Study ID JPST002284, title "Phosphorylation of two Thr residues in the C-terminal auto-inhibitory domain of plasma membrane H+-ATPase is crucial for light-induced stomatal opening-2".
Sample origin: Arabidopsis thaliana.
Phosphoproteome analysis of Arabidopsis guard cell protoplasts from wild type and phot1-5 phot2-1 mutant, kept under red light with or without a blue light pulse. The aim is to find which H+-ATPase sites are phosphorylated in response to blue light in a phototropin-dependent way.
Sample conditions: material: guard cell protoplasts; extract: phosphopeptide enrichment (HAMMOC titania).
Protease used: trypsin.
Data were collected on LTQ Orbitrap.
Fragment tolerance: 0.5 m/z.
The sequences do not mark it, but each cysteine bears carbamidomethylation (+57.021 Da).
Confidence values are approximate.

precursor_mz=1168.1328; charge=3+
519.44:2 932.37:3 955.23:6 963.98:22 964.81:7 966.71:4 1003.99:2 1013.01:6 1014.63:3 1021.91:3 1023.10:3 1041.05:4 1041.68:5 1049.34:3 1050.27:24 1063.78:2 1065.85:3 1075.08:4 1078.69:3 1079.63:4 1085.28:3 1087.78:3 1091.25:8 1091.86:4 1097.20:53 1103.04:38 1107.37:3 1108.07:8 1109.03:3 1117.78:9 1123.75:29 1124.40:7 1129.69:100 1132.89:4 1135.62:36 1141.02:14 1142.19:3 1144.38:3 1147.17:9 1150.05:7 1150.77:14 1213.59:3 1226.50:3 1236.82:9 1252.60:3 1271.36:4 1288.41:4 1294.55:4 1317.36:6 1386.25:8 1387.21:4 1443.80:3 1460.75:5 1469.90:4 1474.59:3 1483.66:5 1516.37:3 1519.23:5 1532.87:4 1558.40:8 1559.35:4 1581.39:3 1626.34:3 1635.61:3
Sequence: EIS(+79.97)HDS(+79.97)SDEEDGDGGKNTNEM(+15.99)LNYGLTIASK
Assignment confidence: 35%
Other contenders: EIS(+79.97)HDSS(+79.97)DEEDGDGGKNTNEM(+15.99)LNYGLTIASK, probability 30%; EISHDS(+79.97)S(+79.97)DEEDGDGGKNTNEM(+15.99)LNYGLTIASK, probability 20%
The doubt is over which residue is modified.
Neutral mass: 3501.377 Da
Assigned peaks (first sequence): 1129.69 is b(20)-H2O++; 1135.62 is p-H3PO4+++; 1050.27 is y(20)++; 963.98 is y(18)++; 1236.82 is y(23)++; 1386.25 is b(11)-H2O; 1558.40 is b(13)-H2O; 1079.63 is y(10); 1559.35 is b(13)-H2O iso1; 1271.36 is b(10)-H2O; 1226.50 is y(11); 1443.80 is b(26)-H3PO4++; 519.44 is y(5)